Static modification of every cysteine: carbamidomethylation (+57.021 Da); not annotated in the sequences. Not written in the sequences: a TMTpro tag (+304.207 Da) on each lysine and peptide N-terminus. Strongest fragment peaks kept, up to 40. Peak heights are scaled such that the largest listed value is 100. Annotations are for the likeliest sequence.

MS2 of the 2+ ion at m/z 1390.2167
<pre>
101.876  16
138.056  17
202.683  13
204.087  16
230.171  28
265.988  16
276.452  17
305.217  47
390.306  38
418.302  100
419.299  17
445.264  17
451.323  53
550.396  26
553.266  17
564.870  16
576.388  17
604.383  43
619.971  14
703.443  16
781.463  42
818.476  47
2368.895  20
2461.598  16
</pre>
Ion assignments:
451.32: y1
550.40: y2
781.46: y4
418.30: b1
604.38: b2
818.48: b4
390.31: a1
576.39: a2
305.22: whole tag
ID: LWVDACSEMFGGLDICAVK
Probability correct: 90%
Monoisotopic mass: 2778.4040 Da
Backbone bonds with an ion: 6 of 18
From protein: Synapsin-2 (Syn2, Q64332)
Position in protein: 356-374
Taxon: Mus musculus
Neutral mass: 2778.419 Da

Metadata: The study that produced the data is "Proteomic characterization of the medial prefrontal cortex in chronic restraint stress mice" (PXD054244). The sample originates from Mus musculus. The sample: material: medial prefrontal cortex. Enzyme: trypsin. Note that the instrument was Orbitrap Fusion Lumos.